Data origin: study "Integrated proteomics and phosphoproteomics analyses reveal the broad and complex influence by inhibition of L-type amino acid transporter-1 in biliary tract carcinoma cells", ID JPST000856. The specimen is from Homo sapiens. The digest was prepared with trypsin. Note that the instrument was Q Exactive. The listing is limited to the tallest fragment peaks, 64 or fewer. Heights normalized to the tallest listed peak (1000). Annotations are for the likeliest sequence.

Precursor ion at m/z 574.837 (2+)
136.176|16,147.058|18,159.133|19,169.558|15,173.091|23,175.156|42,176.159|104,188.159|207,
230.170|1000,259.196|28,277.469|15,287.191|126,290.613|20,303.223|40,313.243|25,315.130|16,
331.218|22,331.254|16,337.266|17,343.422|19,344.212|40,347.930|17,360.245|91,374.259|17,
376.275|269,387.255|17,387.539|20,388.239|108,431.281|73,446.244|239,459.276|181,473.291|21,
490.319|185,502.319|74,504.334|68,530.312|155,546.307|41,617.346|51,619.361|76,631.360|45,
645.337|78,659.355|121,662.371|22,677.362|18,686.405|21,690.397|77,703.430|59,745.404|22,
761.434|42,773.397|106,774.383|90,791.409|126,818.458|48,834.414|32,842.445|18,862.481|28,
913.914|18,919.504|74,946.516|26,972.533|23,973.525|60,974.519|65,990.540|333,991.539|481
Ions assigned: {"376.275": "y1", "490.319": "y2", "619.361": "y3", "690.397": "y4", "761.434": "y5", "862.481": "y6", "287.191": "b1", "388.239": "b2", "459.276": "b3", "530.312": "b4", "659.355": "b5", "773.397": "b6", "473.291": "y2-NH3", "259.196": "a1", "360.245": "a2", "431.281": "a3", "502.319": "a4", "631.360": "a5", "745.404": "a6", "315.130": "internal-AEN", "230.170": "intact tag"}
Putative peptide: (tmt)-GTAAENK(tmt)
Conf.: very high
PTMs: a TMT 6/10/11-plex tag on the N-terminus and a TMT 6/10/11-plex tag on K7; Elemental formula: C43[13C]8H87N11[15N]2O16; Bonds covered: 6 of 6; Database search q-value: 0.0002; Source protein: Holocytochrome c-type synthase (HCCS, P53701)